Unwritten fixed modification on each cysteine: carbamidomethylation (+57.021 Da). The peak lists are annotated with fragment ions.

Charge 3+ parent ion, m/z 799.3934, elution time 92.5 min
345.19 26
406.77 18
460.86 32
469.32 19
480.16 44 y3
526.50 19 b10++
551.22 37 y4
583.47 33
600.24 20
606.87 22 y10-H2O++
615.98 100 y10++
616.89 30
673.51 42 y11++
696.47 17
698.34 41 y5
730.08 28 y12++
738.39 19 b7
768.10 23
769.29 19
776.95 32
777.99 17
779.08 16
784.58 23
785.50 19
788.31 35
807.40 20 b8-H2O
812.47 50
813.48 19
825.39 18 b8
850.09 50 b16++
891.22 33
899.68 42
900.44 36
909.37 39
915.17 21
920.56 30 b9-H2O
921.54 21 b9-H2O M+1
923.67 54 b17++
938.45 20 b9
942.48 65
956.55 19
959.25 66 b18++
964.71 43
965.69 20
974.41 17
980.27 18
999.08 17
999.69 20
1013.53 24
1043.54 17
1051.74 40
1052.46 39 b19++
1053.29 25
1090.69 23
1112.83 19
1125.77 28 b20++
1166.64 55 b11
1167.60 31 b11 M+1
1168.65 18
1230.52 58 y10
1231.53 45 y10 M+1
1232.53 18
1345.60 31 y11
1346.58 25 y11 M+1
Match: DHTSLLASILDPYSNAFAWM[+15.9949]K - 99%
Modified residues: oxidation on M20; Chemical formula: C109H162N26O33S; Precursor error: +2.7 ppm; Backbone bonds with an ion: 10 of 20; From protein: Macrophage mannose receptor 1 (Mrc1, Q61830); Residues: 1124-1144; Species: Mus musculus; Precursor neutral mass: 2395.158 Da

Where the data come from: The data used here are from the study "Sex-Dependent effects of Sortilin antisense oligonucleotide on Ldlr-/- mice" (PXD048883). Species of origin: Mus musculus. Conditions of this sample: material: aortic arch; genotype: Ldlr knockout; medium: high-fat diet; time: 15 weeks of treatment; treatment: control antisense oligonucleotide (ASO-CT). Protease: trypsin. Spectra were acquired by CID fragmentation; the instrument was Orbitrap Fusion Lumos. MS2 resolution: low (0.5 m/z tolerance).